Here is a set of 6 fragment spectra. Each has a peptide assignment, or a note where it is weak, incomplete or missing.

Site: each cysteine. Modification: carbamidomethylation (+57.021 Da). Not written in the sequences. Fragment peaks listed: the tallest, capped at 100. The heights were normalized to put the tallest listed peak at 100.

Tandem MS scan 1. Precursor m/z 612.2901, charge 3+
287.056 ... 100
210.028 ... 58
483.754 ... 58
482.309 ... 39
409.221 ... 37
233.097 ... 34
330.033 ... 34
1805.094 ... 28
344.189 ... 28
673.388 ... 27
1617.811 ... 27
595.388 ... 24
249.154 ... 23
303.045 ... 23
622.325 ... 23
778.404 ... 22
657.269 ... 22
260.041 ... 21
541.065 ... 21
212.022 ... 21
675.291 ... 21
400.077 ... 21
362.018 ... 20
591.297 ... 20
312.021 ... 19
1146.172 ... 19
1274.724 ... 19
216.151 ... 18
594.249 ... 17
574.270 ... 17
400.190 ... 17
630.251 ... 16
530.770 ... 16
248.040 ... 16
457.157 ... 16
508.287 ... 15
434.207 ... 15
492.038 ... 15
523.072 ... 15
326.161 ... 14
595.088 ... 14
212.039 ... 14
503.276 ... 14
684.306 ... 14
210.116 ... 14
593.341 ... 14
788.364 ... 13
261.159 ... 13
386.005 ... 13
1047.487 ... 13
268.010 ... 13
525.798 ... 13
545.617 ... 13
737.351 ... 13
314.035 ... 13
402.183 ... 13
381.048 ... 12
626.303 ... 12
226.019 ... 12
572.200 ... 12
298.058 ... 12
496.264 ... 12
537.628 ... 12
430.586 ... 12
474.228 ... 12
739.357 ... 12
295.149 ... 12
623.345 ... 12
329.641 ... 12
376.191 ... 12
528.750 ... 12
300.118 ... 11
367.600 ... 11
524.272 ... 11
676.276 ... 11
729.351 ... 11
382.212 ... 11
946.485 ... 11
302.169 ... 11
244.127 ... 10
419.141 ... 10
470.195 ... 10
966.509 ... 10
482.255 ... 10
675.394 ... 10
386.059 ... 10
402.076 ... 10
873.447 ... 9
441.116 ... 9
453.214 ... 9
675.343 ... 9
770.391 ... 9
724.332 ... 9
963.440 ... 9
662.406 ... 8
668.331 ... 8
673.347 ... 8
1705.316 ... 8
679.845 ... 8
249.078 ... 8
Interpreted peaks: y3+ 409.221, y4+ 508.287, y5+ 622.325, y6+ 737.351, y8+ 1047.487, b6+ 675.291, b7+ 788.364, y7-NH3++ 434.207, b6-H2O+ 657.269
Top candidate: SDEETLIYFDNVYAR
Estimated confidence: 0.90

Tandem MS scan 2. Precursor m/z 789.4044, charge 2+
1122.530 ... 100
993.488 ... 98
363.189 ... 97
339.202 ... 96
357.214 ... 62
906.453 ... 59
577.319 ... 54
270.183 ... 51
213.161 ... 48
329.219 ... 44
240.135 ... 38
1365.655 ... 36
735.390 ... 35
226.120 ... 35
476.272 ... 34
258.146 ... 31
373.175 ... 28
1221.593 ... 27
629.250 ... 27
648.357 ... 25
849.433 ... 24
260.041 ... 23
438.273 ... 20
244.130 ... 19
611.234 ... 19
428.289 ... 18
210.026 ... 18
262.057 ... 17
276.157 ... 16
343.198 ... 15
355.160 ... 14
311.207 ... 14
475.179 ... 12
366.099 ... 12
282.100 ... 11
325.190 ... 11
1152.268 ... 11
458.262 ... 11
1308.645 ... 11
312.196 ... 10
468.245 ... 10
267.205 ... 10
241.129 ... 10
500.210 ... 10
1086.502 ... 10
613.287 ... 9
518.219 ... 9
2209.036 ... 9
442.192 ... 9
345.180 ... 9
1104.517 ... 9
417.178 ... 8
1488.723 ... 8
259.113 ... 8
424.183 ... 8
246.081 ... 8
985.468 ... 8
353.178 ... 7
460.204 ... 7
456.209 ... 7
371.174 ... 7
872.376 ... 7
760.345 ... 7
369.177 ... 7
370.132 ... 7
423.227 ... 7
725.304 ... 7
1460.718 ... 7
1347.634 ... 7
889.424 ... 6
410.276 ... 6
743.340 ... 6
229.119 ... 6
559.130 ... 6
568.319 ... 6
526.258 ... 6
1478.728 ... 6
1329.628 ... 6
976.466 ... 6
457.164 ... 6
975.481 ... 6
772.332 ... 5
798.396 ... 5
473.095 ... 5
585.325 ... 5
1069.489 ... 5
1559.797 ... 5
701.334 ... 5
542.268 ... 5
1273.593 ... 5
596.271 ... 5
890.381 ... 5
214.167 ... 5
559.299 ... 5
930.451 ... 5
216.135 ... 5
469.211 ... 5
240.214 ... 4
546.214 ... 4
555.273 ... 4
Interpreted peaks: y2+ 276.157, y3+ 363.189, y4+ 476.272, y5+ 577.319, y6+ 648.357, y7+ 735.390, y8+ 849.433, y9+ 906.453, y10+ 993.488, y11+ 1122.530, y12+ 1221.593, y13+ 1308.645, y14+ 1365.655, y15+ 1478.728, b2+ 213.161, b3+ 270.183, b4+ 357.214, b6+ 585.325, b10+ 930.451, y2-H2O+ 258.146, y3-H2O+ 345.180, y4-H2O+ 458.262, y9-NH3+ 889.424, y10-H2O+ 975.481, y10-NH3+ 976.466, y11-H2O+ 1104.517, y14-H2O+ 1347.634, y15-H2O+ 1460.718, b4-H2O+ 339.202, b5-H2O+ 438.273, a4+ 329.219, internal GSV-H2O 226.120, internal VE 229.119, internal GSV 244.130, internal GSVE 373.175
Top candidate: VLGSVESGNSATISEK
Estimated confidence: 0.99

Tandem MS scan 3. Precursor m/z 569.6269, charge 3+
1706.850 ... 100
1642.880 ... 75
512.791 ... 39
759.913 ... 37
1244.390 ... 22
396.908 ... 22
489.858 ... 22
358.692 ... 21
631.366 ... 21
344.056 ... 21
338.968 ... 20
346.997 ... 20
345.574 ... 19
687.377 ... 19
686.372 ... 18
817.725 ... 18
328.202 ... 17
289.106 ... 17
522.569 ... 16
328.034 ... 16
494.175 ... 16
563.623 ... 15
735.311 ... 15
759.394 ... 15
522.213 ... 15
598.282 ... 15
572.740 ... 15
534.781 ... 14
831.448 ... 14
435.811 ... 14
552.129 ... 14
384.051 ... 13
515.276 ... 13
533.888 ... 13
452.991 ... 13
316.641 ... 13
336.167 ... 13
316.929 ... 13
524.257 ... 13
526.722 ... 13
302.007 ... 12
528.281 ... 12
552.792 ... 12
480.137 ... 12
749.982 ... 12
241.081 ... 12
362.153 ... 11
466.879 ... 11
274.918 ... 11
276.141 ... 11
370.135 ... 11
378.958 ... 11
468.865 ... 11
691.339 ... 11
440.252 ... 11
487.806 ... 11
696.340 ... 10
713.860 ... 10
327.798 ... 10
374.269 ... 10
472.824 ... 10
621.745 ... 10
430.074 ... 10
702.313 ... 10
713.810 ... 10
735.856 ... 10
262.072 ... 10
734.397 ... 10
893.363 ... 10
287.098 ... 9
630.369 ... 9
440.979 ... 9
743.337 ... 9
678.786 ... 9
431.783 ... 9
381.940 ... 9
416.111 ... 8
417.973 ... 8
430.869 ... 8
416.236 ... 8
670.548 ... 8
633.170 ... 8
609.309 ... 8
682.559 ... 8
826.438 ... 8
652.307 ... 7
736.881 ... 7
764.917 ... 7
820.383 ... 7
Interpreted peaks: y8+ 734.397, y9+ 831.448, y13++ 630.369, b12++ 652.307, y14-NH3++ 686.372, precursor+ 1706.850
Top candidate: [+42.0106]-M[+15.9949]EETAKKPASATVSAK
Estimated confidence: 0.90

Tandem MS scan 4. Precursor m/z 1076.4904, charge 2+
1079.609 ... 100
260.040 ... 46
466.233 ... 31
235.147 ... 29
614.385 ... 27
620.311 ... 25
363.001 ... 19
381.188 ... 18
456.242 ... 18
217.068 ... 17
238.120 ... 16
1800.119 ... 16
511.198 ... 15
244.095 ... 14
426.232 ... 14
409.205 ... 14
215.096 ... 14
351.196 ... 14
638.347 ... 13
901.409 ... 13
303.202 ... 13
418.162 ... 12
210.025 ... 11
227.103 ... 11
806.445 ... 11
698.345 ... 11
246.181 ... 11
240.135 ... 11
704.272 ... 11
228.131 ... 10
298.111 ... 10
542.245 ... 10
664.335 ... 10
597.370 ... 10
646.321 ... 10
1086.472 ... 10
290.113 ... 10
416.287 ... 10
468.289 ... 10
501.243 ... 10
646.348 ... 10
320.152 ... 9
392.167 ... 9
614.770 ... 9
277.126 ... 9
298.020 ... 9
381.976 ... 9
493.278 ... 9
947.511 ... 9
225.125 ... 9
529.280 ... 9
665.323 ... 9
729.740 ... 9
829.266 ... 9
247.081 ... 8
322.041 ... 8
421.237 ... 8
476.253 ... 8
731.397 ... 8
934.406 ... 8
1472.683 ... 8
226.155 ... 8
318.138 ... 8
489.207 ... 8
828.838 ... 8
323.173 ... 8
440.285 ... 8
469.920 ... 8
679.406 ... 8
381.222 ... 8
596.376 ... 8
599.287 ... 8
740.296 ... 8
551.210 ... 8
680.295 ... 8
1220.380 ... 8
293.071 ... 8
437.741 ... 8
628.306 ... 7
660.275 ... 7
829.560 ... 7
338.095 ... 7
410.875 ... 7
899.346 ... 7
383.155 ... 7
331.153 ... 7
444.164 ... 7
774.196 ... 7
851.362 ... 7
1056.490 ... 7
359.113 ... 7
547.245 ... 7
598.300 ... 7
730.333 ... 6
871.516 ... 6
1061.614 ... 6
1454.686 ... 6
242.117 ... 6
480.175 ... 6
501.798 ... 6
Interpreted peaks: y4+ 598.300, y7+ 901.409, a2+ 235.147
Top candidate: YVSTTEGEGVDISSEEFFR
Estimated confidence: 0.60

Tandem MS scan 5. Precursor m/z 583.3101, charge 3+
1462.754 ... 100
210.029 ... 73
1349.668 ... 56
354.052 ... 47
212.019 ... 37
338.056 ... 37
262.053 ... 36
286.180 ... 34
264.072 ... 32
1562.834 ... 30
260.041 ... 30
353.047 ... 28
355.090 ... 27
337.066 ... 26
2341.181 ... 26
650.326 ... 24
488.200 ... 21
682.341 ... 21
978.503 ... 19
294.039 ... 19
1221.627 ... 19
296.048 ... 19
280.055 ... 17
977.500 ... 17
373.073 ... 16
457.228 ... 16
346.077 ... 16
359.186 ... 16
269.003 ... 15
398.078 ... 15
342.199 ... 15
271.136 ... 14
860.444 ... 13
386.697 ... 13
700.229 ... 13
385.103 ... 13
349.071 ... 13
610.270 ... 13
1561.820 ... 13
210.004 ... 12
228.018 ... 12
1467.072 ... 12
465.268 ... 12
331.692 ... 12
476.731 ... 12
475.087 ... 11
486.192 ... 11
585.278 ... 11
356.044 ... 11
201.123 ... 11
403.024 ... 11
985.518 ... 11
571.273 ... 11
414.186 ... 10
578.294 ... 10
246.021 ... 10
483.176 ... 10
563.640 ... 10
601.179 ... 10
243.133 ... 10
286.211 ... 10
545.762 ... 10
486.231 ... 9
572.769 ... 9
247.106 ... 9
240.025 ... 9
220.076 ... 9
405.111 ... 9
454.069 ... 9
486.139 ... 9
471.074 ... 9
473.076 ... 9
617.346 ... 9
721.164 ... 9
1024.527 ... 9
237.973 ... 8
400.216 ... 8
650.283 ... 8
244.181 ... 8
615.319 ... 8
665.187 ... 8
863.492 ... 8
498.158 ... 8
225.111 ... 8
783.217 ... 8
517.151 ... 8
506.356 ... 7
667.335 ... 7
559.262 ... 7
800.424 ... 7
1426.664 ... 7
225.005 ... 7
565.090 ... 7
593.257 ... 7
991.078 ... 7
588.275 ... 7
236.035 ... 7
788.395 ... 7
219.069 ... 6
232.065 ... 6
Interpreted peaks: y5+ 650.326, y8+ 977.500, y11+ 1349.668, y12+ 1462.754, y13+ 1561.820, b3+ 286.180, b9+ 985.518, y8+ 13C 978.503
Top candidate: SVVIEDKDVIETCLK
Estimated confidence: 0.90

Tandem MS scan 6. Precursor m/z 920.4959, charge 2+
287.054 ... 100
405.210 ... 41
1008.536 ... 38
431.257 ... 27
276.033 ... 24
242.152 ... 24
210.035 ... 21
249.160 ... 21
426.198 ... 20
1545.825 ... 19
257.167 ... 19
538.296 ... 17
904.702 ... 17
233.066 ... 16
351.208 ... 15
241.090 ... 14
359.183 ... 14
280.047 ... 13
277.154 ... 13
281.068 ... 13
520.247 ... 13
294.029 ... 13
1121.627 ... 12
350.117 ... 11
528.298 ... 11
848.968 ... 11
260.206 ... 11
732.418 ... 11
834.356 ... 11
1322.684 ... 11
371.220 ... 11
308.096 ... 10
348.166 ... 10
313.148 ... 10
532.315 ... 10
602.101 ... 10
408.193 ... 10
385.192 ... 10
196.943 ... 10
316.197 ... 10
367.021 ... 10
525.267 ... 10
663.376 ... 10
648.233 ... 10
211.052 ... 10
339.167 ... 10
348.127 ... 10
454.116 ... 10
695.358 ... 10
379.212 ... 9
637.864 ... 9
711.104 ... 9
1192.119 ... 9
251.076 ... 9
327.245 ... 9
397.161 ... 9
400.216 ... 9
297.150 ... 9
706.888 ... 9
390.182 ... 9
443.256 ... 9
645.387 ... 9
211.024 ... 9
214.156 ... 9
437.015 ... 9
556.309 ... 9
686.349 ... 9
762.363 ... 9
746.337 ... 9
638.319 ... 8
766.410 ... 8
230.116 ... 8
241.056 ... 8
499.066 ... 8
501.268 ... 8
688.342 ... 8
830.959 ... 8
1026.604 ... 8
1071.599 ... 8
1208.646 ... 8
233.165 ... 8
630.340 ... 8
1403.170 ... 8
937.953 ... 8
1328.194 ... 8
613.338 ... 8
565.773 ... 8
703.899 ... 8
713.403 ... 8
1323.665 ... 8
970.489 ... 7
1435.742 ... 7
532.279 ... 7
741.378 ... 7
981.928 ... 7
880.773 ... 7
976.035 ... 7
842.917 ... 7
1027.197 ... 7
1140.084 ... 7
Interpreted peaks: y5+ 431.257, y6+ 532.315, y7+ 645.387, y8+ 732.418, y10+ 1008.536, y11+ 1121.627, y12+ 1208.646, y13+ 1322.684, y14+ 1435.742, b2+ 277.154, b3+ 405.210, y15-H2O+ 1545.825, b4-NH3+ 501.268, a2+ 249.160
Top candidate: YLQLNSLFESITGGGIK
Estimated confidence: 0.99

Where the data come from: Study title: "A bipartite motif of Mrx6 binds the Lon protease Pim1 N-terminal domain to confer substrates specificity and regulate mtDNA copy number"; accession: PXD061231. Taxon: Saccharomyces cerevisiae. enzyme=trypsin. Instrument = impact II. The peak lists were processed by MaxQuant, which moves fragments of known charge to their 1+ m/z.